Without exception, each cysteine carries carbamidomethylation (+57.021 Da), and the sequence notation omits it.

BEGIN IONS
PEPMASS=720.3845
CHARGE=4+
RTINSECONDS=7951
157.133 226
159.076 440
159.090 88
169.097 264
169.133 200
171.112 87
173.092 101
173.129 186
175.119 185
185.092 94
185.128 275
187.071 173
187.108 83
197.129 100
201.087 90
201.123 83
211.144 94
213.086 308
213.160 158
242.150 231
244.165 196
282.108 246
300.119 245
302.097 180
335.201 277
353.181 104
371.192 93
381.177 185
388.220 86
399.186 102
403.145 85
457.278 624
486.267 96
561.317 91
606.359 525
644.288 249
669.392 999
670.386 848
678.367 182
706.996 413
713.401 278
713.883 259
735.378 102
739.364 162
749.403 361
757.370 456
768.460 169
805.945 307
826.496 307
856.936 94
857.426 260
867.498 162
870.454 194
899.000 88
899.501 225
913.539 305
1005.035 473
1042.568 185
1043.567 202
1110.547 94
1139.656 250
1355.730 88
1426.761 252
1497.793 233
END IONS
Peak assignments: y19^2 = 1005.04, b7 = 757.37, y14^2 = 749.40, y7 = 826.50, y15^2 = 805.95, y6 = 713.40, y13^2 = 713.88, y13 = 1426.76, y10 = 1139.66, b6 = 644.29, PDS-H2O internal = 282.11, PDS internal = 300.12, y14 = 1497.79, b8 = 870.45, y12^2 = 678.37, b7-H2O = 739.36, PDSV internal = 399.19, b2 = 173.09, y4 = 486.27, y10-H2O^2 = 561.32, y17^2 = 899.00, y12 = 1355.73, b4 = 403.15
Call: ATDDIQLIPDSVLAASEAELLARPNQK
Confidence in the match: 99%
Alternatives: none
Modifications: none
Elemental formula: C124H208N34O44
Calculated monoisotopic mass: 2877.5084 Da
Precursor error: +0.2 ppm
Explained intensity: 34%
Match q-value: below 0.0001
Source protein: Transcriptional regulator, LuxR family (SPOA0038, Q5LLJ9)
Location: 92-118
Observed mass: 2877.509 Da

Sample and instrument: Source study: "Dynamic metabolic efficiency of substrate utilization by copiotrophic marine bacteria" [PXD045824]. Organisms in this study: Alteromonas macleodii and Ruegeria pomeroyi DSS-3. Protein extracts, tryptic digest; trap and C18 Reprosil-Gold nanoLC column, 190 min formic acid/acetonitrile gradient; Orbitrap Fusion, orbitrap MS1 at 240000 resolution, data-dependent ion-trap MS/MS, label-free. Sample conditions: strain: DSS-3; material: cells; medium: acetate. Protease: trypsin. Recorded on Orbitrap Fusion.